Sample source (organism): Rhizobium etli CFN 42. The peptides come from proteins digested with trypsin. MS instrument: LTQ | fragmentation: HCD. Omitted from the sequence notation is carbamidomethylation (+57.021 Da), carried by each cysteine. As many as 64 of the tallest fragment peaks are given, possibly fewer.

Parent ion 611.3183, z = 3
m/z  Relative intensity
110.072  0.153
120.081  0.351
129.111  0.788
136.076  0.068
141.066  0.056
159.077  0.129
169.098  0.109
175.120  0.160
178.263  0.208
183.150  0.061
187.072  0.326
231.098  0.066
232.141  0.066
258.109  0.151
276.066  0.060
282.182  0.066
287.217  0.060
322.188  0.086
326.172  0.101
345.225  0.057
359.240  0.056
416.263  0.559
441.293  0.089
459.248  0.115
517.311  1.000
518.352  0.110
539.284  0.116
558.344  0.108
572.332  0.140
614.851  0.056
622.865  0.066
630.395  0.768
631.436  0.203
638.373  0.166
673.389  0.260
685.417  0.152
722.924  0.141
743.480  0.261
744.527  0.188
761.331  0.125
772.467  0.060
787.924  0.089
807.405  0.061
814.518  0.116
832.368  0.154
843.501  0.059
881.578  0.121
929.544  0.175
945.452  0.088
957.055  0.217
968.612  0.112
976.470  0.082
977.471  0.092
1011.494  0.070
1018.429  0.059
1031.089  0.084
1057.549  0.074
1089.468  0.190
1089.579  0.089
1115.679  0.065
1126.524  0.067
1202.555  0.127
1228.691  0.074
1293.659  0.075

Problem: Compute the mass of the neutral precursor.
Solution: First m/z − 1.00728, then × 3: 1830.933 Da.

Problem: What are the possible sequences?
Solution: GEAPALGFCDALLTGLAR
Reliability: firm

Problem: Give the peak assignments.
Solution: 120.08 F immonium; 159.08 a2; 169.10 internal AP; 175.12 y1; 187.07 b2; 258.11 b3; 276.07 internal CD; 282.18 internal PAL; 359.24 y3; 416.26 y4; 517.31 y5; 539.28 b6; 630.40 y6; 743.48 y7; 787.92 y15^2; 814.52 y8; 929.54 y9; 1018.43 b10; 1089.47 b11; 1089.58 y10; 1202.56 b12; 1293.66 y12

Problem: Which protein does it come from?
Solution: Threonine synthase (thrC, Q2KBJ6), residues 11 to 28.

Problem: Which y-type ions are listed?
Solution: y1, y3, y4, y5, y6, y7, y8, y9, y10, y12 and y15.